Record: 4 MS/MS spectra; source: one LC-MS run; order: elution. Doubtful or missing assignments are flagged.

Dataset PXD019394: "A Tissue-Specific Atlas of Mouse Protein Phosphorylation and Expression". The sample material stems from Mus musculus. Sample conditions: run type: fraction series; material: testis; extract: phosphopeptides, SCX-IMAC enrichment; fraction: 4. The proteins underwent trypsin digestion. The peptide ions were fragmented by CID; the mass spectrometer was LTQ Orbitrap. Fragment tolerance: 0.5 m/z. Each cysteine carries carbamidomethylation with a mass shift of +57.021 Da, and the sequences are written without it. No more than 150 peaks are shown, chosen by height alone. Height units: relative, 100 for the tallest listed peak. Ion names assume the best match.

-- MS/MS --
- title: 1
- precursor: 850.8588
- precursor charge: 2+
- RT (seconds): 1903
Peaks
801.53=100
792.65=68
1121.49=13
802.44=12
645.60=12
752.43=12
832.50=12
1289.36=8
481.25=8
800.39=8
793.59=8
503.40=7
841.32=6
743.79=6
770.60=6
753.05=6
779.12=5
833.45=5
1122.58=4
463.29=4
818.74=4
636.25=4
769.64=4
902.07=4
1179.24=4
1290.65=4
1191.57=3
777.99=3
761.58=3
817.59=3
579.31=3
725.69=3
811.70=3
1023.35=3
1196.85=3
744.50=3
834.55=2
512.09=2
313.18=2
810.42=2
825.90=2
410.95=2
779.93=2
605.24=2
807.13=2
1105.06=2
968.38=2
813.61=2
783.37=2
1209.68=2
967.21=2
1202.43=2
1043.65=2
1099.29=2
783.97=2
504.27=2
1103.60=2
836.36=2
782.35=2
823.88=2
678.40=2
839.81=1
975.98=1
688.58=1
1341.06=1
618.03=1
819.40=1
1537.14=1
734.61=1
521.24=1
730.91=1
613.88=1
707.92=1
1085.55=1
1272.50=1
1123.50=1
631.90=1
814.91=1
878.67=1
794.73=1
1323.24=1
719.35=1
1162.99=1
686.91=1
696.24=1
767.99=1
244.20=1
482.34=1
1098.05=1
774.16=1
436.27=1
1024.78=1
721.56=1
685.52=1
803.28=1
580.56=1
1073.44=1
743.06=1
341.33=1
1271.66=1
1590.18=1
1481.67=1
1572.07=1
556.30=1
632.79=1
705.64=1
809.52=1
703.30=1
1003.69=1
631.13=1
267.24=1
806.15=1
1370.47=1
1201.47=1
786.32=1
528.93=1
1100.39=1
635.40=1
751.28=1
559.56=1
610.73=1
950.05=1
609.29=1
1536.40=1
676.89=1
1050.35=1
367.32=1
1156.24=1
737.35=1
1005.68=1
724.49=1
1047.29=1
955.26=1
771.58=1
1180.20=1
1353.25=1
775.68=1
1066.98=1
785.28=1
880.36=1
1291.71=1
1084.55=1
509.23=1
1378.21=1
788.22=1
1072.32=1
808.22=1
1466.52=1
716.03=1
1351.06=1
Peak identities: -
Proposed peptide: none found

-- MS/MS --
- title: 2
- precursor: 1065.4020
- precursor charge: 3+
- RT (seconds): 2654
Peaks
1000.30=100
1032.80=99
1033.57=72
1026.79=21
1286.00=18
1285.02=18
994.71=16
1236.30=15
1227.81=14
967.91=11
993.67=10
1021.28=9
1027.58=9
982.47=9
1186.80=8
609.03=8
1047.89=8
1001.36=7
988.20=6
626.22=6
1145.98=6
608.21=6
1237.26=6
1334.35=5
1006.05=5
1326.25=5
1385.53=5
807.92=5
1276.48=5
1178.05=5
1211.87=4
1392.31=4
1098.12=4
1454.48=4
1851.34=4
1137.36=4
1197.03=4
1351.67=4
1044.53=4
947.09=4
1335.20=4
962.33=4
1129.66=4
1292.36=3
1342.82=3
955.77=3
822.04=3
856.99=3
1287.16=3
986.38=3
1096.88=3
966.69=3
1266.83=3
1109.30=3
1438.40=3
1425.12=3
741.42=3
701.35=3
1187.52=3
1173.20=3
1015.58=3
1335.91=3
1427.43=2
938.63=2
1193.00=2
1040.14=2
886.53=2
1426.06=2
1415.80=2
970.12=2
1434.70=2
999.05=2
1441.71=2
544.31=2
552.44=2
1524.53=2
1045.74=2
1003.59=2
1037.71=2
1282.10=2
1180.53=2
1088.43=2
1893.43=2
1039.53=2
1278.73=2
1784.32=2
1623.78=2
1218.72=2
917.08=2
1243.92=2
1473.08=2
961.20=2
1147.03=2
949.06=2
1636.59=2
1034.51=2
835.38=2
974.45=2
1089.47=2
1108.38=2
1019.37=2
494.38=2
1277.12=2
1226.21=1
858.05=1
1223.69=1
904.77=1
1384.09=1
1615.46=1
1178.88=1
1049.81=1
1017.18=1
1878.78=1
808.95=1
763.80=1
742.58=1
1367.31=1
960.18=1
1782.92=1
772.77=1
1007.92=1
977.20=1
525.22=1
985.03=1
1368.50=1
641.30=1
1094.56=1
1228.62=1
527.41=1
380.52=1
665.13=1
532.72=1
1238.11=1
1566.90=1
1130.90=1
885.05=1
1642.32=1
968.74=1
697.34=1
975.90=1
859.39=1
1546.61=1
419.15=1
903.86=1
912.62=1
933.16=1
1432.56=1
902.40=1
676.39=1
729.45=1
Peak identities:
  1145.98 y19++
  1227.81 y20++ +Y
  1285.02 y21++ +D
  1434.70 y24++ +SLV
  626.22 b6+
  741.42 b7+ +D
  1524.53 b26++
  807.92 y15-H3PO4++
  1096.88 y19-H3PO4++
  1236.30 y21-H3PO4++
  1385.53 y24-H3PO4++
  886.53 b8-H2O+
  1392.31 b25-H3PO4++
  1032.80 prec-H3PO4+++
  742.58 b7+ iso1
Proposed peptide: TPQSLVDYDS(ph)S(ph)EASEEETTSEHLANS(ph)K
How sure: unlikely
Lower-ranked matches: TPQSLVDYDS(ph)S(ph)EAS(ph)EEETTSEHLANSK, unlikely; TPQSLVDYDS(ph)SEASEEETTS(ph)EHLANS(ph)K, unlikely; TPQSLVDYDSS(ph)EASEEETTS(ph)EHLANS(ph)K, unlikely
The fragments leave the site open.

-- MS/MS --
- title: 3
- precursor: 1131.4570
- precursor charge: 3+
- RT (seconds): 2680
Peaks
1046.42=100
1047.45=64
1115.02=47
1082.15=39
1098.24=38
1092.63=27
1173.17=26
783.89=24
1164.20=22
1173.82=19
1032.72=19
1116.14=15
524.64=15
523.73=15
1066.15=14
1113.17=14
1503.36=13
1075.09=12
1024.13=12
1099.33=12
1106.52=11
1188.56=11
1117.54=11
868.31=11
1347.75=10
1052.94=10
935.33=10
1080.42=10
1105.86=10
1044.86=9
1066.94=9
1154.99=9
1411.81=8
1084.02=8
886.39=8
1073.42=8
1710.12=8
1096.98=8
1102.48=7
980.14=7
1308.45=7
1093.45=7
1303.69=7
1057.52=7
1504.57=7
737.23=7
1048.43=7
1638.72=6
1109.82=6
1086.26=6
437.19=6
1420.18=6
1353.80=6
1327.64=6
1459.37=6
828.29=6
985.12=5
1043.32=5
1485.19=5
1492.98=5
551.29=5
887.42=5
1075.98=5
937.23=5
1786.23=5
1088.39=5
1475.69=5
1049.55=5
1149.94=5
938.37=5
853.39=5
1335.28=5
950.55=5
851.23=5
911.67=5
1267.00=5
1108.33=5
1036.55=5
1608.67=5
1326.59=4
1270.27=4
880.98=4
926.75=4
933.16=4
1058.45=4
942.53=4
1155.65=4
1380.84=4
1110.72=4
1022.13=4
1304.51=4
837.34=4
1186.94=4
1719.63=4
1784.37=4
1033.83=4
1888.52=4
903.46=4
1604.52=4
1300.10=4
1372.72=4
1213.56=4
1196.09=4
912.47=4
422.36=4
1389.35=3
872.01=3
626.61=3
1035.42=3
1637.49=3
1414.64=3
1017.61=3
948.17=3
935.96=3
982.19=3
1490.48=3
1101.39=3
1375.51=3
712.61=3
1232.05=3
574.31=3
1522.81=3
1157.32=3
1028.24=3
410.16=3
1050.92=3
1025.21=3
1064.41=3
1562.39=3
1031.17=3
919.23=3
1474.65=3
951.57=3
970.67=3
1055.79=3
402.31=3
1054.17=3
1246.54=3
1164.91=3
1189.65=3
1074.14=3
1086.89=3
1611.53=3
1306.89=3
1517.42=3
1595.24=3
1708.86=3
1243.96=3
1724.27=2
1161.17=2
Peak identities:
  437.19 y3+ +VYR
  551.29 y4+ +N
  1046.42 y9+
  523.73 y9++
  1117.54 y10+ +A
  1188.56 y11+ +A
  1303.69 y12+ +D
  1031.17 b8+
  1517.42 b12+
  1604.52 b13+ +S
  1044.86 b18++
  1173.17 b21++ +DAA
  933.16 b8-H3PO4+
  935.33 b16-H2O++
  1052.94 b19-H3PO4++
  1088.39 b20-H3PO4++
  1098.24 prec-H3PO4+++
  1047.45 y9+ iso1
  1189.65 y11+ iso1
  1304.51 y12+ iso1
Proposed peptide: MES(ph)GYES(ph)SERNSSSPVSLDAAPPDSVNVYR as its M+2 isotope
How sure: unlikely
Lower-ranked matches: MESGYES(ph)S(ph)ERNSSSPVSLDAAPPDSVNVYR as its M+2 isotope, unlikely; MESGYES(ph)SERNSSS(ph)PVSLDAAPPDSVNVYR as its M+2 isotope, unlikely; MES(ph)GYESS(ph)ERNSSSPVSLDAAPPDSVNVYR as its M+2 isotope, unlikely
The fragments leave the site open.

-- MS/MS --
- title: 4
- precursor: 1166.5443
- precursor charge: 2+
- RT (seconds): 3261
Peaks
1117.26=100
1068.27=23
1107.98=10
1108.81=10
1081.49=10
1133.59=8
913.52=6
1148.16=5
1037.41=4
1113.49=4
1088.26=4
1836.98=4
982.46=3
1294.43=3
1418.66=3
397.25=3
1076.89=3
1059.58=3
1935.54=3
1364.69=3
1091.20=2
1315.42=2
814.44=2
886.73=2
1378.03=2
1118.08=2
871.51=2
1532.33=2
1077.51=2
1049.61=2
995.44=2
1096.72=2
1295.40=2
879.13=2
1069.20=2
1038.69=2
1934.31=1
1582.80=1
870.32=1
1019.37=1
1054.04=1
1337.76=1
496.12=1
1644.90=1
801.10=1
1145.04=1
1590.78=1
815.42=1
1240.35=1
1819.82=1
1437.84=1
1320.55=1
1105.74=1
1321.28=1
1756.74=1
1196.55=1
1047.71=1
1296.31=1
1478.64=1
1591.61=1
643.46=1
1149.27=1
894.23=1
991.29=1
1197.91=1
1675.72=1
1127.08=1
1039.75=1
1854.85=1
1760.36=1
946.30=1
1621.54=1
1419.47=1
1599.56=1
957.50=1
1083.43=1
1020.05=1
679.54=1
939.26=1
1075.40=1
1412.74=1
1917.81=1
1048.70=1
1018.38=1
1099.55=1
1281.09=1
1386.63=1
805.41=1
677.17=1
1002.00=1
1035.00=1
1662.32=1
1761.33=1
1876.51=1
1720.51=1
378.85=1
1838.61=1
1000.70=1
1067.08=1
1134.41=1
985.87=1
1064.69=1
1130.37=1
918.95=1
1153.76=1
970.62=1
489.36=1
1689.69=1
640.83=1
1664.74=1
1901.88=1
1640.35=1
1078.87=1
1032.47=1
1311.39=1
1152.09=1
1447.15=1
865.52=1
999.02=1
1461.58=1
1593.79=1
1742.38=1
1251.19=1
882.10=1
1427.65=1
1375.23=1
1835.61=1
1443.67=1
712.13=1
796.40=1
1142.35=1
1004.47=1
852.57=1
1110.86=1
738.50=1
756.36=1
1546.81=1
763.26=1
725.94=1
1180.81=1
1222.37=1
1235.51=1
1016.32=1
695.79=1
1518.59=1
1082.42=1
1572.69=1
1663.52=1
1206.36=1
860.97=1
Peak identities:
  397.25 y3+ +YSK
  1037.41 y8+
  1418.66 y11+ +S(ph)VD
  1088.26 y18++
  814.44 b8+
  913.52 b9+ +V
  1294.43 b12+ +S(ph)VD
  982.46 b10-H3PO4+
  1081.49 b11-H3PO4+
  1836.98 b17-H3PO4+
  1107.98 y19-H2O++ or y19-NH3++
  1117.26 prec-H3PO4++
  815.42 b8+ iso1
  1082.42 b11-H3PO4+ iso1
  1295.40 b12+ iso1
  1419.47 y11+ iso1
Proposed peptide: VGSVLDSRVS(ph)VDS(ph)NLFVYSK as its M+1 isotope
How sure: probable